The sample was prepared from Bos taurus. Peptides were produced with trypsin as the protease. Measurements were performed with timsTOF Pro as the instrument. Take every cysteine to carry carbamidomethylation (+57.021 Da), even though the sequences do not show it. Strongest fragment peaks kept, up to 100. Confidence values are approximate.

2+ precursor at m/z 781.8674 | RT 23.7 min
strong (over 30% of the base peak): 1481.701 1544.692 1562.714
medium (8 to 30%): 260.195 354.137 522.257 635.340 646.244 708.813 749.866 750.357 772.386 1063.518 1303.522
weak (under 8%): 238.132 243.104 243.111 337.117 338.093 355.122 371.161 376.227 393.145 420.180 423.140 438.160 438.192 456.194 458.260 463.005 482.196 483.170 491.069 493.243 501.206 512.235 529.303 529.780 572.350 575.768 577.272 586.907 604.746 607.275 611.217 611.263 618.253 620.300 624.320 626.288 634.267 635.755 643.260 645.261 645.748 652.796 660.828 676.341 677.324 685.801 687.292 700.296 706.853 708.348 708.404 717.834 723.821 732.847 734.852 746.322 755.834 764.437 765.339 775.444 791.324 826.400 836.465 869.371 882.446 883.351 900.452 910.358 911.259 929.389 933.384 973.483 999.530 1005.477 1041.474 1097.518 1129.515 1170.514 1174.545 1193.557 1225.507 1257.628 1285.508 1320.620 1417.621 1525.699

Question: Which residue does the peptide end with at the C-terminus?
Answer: Residue: lysine (K).

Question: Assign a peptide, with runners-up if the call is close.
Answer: QNQEYQHLM(+15.99)DIK
Match probability: 99%
Next best: n/a

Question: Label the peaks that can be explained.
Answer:
- 260.195: y2
- 522.257: y4
- 635.340: y5
- 772.386: y6
- 900.452: y7
- 1063.518: y8
- 1320.620: y10
- 660.828: y10++
- 717.834: y11++
- 243.111: b2
- 371.161: b3
- 791.324: b6
- 1041.474: b8
- 1303.522: b10
- 708.813: b11++
- 458.260: y4-CH4SO
- 708.404: y6-CH4SO
- 882.446: y7-H2O
- 1174.545: y9-H2O
- 1417.621: y11-NH3
- 354.137: b3-NH3
- 482.196: b4-H2O
- 645.261: b5-H2O
- 646.244: b5-NH3
- 910.358: b7-H2O
- 456.194: b7-NH3++
- 512.235: b8-H2O++
- 1170.514: b9-H2O
- 1285.508: b10-H2O
- 643.260: b10-H2O++
- 700.296: b11-NH3++
- 749.866: prec-CH4SO++
- 1562.714: prec

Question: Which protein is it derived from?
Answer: Keratin, type I cytoskeletal 19 (KRT19, P08728), residues 358 to 369.

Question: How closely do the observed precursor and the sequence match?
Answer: From the calculated m/z, 781.8670, an error of +0.5 ppm follows.